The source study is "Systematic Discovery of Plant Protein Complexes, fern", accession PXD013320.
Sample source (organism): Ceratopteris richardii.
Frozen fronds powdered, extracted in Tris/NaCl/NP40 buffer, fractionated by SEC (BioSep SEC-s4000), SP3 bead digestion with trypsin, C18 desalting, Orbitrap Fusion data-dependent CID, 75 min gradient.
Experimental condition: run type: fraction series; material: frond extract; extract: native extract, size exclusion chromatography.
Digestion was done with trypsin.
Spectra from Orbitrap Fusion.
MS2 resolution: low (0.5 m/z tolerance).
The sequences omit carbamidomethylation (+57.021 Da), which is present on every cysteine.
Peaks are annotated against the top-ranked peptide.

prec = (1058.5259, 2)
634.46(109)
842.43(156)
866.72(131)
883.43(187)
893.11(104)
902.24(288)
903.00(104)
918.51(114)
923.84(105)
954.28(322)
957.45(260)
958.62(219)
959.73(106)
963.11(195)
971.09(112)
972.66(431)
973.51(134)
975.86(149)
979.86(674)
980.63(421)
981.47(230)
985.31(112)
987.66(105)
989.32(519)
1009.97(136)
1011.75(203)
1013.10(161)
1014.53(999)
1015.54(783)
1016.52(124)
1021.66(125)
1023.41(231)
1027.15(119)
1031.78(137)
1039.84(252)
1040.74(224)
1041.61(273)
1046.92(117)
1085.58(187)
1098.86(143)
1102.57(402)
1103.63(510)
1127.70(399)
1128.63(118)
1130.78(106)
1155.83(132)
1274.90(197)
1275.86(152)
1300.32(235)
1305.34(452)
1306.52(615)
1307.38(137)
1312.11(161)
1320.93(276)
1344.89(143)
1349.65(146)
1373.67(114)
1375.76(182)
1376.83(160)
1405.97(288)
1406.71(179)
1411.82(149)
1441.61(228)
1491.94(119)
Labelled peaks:
y10	1014.53
y10 isotope	1015.54
b9	989.32
y18++	972.66
b10	1102.57
y11	1127.70
y9	957.45
y13	1375.76
y13 isotope	1376.83
b8	842.43
y11 isotope	1128.63
y6	634.46
Proposed sequence: GDPLNEDTFIGPLIAESEAK [probable]
Theoretical neutral mass: 2115.0372 Da; Matched intensity: 30%; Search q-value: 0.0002; From protein: NADP-dependent glyceraldehyde-3-phosphate dehydrogenase (KP509_04G012500, A0A8T2UXD0); Organism: Ceratopteris richardii